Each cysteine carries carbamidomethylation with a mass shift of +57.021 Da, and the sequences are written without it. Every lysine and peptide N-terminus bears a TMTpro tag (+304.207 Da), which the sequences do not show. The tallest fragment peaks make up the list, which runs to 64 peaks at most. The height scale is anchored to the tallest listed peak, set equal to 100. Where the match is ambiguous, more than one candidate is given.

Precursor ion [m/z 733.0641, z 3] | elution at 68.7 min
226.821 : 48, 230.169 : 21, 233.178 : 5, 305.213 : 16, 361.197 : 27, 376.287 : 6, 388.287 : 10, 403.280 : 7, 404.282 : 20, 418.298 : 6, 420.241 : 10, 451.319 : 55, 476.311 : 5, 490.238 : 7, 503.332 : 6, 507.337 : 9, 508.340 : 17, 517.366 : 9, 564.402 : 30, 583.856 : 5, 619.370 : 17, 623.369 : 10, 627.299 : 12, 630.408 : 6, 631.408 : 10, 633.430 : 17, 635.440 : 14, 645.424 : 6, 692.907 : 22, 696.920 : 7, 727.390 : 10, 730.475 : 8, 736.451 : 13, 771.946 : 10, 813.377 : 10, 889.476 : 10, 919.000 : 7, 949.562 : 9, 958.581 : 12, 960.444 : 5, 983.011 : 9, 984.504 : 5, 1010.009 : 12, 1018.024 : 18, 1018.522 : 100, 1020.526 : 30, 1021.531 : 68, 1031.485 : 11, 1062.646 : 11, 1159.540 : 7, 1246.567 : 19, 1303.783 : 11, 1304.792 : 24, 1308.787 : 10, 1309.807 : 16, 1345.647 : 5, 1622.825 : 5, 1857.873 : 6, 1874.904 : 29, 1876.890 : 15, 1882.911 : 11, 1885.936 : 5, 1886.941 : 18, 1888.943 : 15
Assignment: DKVSQAFWHEWR
Confidence: very high, 99%
Next best: none
Chemical formula: C90[13C]14H151N23[15N]4O25; Theoretical neutral mass: 2196.1726 Da; Mass error: -0.9 ppm; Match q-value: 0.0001; Order not shown by the fragments: W11-R12
Ions assigned:
361.197 → y2
490.238 → y3
627.299 → y4
813.377 → y5
960.444 → y6
1031.485 → y7
1159.540 → y8
1246.567 → y9
1345.647 → y10
889.476 → y11(2+)
420.241 → b1
476.311 → b3(2+)
583.856 → b5(2+)
619.370 → b6(2+)
692.907 → b7(2+)
919.000 → b10(2+)
727.390 → parent-17(3+)
305.213 → whole tag

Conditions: For digestion, trypsin was used. Recorded on Orbitrap Fusion Lumos.